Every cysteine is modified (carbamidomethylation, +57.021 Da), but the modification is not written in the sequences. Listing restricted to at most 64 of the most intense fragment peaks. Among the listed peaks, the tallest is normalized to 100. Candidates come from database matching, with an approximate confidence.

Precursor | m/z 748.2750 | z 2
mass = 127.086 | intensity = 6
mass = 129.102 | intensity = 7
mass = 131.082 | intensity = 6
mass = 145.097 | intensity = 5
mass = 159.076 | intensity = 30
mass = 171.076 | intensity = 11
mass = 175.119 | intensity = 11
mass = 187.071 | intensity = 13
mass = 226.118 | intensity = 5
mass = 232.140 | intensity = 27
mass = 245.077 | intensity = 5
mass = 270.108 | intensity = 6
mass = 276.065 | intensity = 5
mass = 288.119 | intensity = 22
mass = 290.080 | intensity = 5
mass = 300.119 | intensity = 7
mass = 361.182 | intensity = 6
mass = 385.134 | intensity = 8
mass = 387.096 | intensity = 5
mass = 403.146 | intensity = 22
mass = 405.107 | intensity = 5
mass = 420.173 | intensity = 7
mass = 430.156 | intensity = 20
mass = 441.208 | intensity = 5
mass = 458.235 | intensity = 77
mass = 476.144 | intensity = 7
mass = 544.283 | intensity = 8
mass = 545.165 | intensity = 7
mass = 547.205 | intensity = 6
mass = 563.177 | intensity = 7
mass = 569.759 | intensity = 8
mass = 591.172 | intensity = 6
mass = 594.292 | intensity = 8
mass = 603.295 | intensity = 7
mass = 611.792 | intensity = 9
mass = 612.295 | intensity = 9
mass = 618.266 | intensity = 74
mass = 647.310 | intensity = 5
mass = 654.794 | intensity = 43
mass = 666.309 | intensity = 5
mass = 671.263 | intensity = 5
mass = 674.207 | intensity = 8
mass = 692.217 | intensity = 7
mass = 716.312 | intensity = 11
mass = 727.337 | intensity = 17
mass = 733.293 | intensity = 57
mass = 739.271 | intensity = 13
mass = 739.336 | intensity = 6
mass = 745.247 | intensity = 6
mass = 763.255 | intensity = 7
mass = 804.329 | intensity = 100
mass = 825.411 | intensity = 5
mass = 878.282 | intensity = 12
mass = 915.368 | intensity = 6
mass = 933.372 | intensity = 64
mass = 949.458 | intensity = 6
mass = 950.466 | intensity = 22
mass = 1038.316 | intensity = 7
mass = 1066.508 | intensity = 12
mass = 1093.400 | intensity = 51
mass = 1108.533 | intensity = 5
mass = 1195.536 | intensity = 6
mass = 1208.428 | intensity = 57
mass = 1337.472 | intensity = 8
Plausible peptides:
#1 TGEDCEADCPEGR (almost certain)
Modifications: only the fixed ones
Chemical formula: C55H86N18O27S2
Monoisotopic mass: 1494.5351 Da
Error: +0.2 ppm
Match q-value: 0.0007
Taxon: Homo sapiens
Stretches of unproven order: T1-G2
Peak labels: y1 175.119 | y2 232.140 | y3 361.182 | y4 458.235 | y5 618.266 | y6 733.293 | y7 804.329 | y8 933.372 | y9 1093.400 | y9^2+ 547.205 | y10 1208.428 | y11 1337.472 | b2 159.076 | b3 288.119 | b4 403.146 | b5 563.177 | b6 692.217 | b7 763.255 | b8 878.282 | b9 1038.316 | y4-NH3 441.208 | y8-H2O 915.368 | b3-H2O 270.108 | b4-H2O 385.134 | b5-H2O 545.165 | b6-H2O 674.207 | b7-H2O 745.247 | a2 131.082 | precursor-H2O^2+ 739.271 | internal GE 187.071 | internal ED 245.077 | internal DC 276.065 | internal CE 290.080 | internal EDC-H2O 387.096 | internal EDC 405.107 | internal DCEA 476.144

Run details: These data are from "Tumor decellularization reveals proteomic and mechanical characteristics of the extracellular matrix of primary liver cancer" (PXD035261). The material is from Homo sapiens. Protein digestion was performed with trypsin. Recorded with HCD fragmentation (instrument: Orbitrap Fusion Lumos).